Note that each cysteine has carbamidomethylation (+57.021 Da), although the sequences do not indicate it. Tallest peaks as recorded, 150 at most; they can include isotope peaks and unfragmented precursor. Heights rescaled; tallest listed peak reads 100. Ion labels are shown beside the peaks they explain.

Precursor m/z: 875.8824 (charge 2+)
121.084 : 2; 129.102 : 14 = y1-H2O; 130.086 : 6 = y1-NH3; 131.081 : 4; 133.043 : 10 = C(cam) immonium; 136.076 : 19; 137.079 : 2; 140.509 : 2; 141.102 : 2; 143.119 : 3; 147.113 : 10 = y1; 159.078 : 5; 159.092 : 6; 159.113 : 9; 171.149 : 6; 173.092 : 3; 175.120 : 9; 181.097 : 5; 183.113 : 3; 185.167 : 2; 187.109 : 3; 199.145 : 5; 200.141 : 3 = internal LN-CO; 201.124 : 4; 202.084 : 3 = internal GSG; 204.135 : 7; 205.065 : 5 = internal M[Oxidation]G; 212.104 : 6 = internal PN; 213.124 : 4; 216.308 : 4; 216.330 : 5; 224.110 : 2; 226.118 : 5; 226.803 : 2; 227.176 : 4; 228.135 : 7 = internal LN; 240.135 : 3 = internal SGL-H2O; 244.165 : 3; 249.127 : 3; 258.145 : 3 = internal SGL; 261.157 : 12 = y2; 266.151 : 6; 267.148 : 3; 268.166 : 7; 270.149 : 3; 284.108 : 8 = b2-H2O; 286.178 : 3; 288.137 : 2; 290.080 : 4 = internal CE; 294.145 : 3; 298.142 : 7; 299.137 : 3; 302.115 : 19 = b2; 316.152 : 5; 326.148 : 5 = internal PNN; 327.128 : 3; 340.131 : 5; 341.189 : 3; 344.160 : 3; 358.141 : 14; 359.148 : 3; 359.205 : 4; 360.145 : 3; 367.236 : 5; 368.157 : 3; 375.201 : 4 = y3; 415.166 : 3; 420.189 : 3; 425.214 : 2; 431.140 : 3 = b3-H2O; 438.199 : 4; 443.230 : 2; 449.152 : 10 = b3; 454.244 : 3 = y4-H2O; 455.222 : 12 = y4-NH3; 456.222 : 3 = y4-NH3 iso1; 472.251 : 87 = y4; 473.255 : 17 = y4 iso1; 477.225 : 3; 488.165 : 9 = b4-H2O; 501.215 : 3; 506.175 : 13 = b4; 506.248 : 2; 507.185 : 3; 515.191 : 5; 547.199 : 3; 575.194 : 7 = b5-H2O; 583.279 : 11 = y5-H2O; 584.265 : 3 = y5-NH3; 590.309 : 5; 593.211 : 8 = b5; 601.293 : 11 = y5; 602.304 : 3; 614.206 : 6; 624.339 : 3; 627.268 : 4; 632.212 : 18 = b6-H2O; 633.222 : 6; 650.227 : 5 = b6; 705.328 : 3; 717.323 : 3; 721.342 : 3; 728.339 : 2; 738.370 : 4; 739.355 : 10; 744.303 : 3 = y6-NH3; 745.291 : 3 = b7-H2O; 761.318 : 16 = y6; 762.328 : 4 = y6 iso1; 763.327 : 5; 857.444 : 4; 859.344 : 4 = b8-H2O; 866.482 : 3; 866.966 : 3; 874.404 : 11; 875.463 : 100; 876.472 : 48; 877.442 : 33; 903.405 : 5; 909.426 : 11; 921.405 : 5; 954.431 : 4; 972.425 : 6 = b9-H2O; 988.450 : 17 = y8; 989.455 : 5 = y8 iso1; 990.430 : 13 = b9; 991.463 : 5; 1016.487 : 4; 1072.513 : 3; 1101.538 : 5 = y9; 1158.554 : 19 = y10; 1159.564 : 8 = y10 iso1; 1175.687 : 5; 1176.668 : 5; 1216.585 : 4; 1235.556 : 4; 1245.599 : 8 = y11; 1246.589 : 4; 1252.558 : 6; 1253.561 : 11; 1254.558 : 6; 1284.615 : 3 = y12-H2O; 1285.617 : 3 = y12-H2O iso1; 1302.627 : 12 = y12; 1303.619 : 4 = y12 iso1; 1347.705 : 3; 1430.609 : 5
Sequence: [Formyl]-LCM[Oxidation]GSGLNLCEPNNK [very likely]
Modifications: formylation on the N-terminus and oxidation on M3
Molecular formula: C69H115N21O26S3
Precursor error: +1.0 ppm
Matched intensity: 44%
Bonds covered: 12 of 14
Taxon: Homo sapiens
Neutral mass: 1749.750 Da

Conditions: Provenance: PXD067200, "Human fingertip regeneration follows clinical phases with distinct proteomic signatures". Origin (species): Homo sapiens. The sample: material: wound fluid; clinical group: fingertip amputation wound; treatment: silicone finger cap. Proteins were cut into peptides with trypsin. Recorded on Q Exactive HF.